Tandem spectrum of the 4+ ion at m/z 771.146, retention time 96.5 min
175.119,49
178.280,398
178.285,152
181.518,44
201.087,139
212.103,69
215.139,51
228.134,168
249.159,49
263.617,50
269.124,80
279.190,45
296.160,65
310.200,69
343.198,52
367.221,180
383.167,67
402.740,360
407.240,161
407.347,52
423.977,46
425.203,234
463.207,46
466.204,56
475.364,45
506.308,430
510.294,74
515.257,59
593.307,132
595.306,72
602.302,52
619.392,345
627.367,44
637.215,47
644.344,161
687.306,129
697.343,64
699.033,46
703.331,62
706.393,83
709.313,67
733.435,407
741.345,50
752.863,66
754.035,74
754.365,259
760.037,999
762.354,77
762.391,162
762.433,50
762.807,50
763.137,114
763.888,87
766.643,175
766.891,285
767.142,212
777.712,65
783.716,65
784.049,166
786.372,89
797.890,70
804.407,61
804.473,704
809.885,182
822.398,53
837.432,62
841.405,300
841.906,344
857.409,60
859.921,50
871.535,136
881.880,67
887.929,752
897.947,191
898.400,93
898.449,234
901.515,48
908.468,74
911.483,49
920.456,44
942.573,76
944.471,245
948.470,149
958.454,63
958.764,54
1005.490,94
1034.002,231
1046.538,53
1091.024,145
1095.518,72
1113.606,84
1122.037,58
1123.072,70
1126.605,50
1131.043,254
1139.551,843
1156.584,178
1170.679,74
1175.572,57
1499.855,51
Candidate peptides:
#1 HGVIVINAPNGNTISTAEHTFAMISSLMR [0.99]
PTMs: none | Elemental formula: C133H217N39O41S2 | Theoretical neutral mass: 3080.5536 Da | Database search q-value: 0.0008 | Taxon: Bacillus subtilis
Fragment ions: [(175.119, "y1"), (201.087, "internal AE"), (212.103, "internal PN"), (215.139, "internal TI"), (228.134, "internal IN"), (269.124, "internal PNG"), (310.200, "b6^2+"), (367.221, "b7^2+"), (383.167, "internal PNGN"), (402.740, "b8^2+"), (407.240, "b4"), (506.308, "b5"), (593.307, "y5"), (619.392, "b6"), (644.344, "b13^2+"), (703.331, "y12-NH3^2+"), (706.393, "y6"), (733.435, "b7"), (760.037, "y21^3+"), (766.643, "prec-H2O^4+"), (766.891, "prec-NH3^4+"), (767.142, "prec-NH3^4+ iso1"), (783.716, "y22^3+"), (784.049, "y22^3+ iso1"), (797.890, "y14^2+"), (804.473, "b8"), (837.432, "y7"), (841.405, "y15^2+"), (841.906, "y15^2+ iso1"), (897.947, "y16^2+"), (898.449, "y16^2+ iso1"), (908.468, "y8"), (948.470, "y17^2+"), (1005.490, "y18^2+"), (1034.002, "y19^2+"), (1091.024, "y20^2+"), (1123.072, "b22^2+"), (1131.043, "y21-NH3^2+"), (1139.551, "y21^2+"), (1156.584, "y10")]

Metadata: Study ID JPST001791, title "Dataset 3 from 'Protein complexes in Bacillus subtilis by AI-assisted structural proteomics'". The analysed material came from Bacillus subtilis subsp. subtilis str. 168. The sample: strain: 168; material: cells, soluble proteome; treatment: in-cell crosslinking with DSSO; extract: crosslinked peptides enriched by cation exchange and size exclusion chromatography. For digestion, trypsin was used. The mass spectrometer used for acquisition was Orbitrap Fusion Lumos.